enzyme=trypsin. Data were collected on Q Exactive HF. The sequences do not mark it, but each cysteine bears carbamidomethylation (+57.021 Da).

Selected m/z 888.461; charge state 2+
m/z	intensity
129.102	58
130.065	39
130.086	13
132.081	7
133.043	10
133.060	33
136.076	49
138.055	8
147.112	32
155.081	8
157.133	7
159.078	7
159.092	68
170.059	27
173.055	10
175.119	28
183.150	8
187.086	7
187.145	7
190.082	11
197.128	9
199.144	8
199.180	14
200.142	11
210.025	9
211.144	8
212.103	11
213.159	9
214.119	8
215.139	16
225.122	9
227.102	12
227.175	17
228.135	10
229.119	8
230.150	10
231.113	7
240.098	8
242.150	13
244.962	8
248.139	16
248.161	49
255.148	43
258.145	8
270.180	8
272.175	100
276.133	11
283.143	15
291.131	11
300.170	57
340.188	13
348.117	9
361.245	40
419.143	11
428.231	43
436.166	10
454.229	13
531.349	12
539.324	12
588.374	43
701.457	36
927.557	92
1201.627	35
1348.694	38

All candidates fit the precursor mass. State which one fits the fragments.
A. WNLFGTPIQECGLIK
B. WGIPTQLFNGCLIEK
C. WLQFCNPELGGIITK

Option C. Counting the matched b and y ions gives 1 for A, 1 for B and 11 for C.

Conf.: firm
Marked peaks: 129.102 (y1-H2O), 130.086 (y1-NH3), 133.043 (immonium C(cam)), 147.112 (y1), 159.092 (immonium W), 187.145 (int. IT-CO), 197.128 (int. IT-H2O), 199.180 (int. II-CO), 212.103 (int. NP), 215.139 (int. IT), 227.102 (int. PE), 227.175 (int. II), 228.135 (int. LGG), 230.150 (y2-H2O), 242.150 (int. LQ), 248.139 (int. QF-CO), 248.161 (y2), 272.175 (a2), 276.133 (int. QF), 300.170 (b2), 340.188 (int. PEL), 361.245 (y3), 428.231 (b3), 436.166 (int. QFC), 454.229 (int. NPEL), 531.349 (y5), 588.374 (y6), 701.457 (y7), 927.557 (y9), 1201.627 (y11), 1348.694 (y12)